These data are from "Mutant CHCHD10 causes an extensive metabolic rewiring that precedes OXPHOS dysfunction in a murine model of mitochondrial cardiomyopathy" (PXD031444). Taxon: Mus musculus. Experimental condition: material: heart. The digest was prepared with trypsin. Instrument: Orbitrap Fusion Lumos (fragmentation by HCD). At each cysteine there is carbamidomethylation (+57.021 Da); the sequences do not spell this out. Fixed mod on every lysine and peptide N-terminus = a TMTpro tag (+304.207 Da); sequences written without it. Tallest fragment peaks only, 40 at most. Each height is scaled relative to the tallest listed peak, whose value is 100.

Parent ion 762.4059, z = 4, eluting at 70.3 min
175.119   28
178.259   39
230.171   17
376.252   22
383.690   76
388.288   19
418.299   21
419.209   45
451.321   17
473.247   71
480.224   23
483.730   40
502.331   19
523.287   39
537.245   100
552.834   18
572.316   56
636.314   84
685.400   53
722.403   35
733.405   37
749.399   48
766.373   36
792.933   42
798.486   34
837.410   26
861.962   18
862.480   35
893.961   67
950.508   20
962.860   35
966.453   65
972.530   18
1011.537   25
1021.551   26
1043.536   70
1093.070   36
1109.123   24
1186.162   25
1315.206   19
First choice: AM(+15.99)QDAEVSKSDIGEVILVGGM(+15.99)TR
Estimated probability: 0.99
Other contenders: -
Mods: oxidation on M2 and oxidation on M21; Elemental formula: C116[13C]14H222N30[15N]4O44S2; Precursor mass error: -0.9 ppm; Matched intensity: 65%; Cleavages seen: 15 of 22; Order taken from the database: Q3-D4, V7-K9, S10-D11, G13-E14, G20-T22
Fragment annotation:
  175.119 y1
  376.252 b1
  473.247 y5-CH4SO
  480.224 y4
  523.287 b2
  537.245 y5
  572.316 y6-CH4SO
  636.314 y6
  685.400 y7-CH4SO
  722.403 int. SKSD
  749.399 y7
  766.373 b4
  792.933 b9^2
  798.486 y8-CH4SO
  837.410 b5
  862.480 y8
  893.961 b11^2
  950.508 b12^2
  966.453 b6
  1043.536 b14^2
  1093.070 b15^2